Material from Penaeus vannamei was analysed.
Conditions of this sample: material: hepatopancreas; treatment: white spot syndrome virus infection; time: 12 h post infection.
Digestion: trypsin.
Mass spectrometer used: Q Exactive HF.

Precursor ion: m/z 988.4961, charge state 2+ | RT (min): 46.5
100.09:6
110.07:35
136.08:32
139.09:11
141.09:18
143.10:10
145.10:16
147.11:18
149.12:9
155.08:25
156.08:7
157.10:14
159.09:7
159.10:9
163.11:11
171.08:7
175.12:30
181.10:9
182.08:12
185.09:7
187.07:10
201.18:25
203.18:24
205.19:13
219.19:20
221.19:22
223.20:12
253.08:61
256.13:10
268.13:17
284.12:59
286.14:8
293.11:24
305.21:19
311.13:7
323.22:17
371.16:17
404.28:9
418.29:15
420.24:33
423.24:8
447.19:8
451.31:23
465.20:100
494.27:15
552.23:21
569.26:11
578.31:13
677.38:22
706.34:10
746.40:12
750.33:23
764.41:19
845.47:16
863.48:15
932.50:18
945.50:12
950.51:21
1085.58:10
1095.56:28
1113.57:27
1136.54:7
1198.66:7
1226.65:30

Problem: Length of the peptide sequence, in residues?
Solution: It contains 16 residues.

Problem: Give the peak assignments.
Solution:
182.08  y1 +Y
311.13  y2 +E
465.20  y4 +PG
552.23  y5 +S
750.33  y7 +PT
420.24  b1 +[+304.2054]-D
578.31  b3 +GT
677.38  b4 +V
764.41  b5 +S
863.48  b6 +V
950.51  b7 +S
1113.57  b8 +Y
1226.65  b9 +L
293.11  y2-H2O
447.19  y4-H2O
746.40  b5-H2O
845.47  b6-H2O
932.50  b7-H2O
1095.56  b8-H2O
1085.58  a8
1198.66  a9
155.08  internal-PG
157.10  internal-SP-CO
185.09  internal-SP
187.07  internal-GE
268.13  internal-PTS-H2O
284.12  internal-PGE
286.14  internal-PTS
371.16  internal-SPGE
569.26  internal-PTSPGE
136.08  imm Y

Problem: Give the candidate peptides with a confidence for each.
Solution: [+304.2054]-DGTVSVSYLPTSPGEY - 0.99

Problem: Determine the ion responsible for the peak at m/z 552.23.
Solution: m/z 552.23: y5, the last 5 residues (SPGEY), charge 1+.

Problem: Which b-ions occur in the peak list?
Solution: b1, b3, b4, b5, b6, b7, b8 and b9.

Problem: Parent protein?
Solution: Putative filamin-A isoform X4 (C7M84_021889, A0A3R7Q393), residues 187 to 202.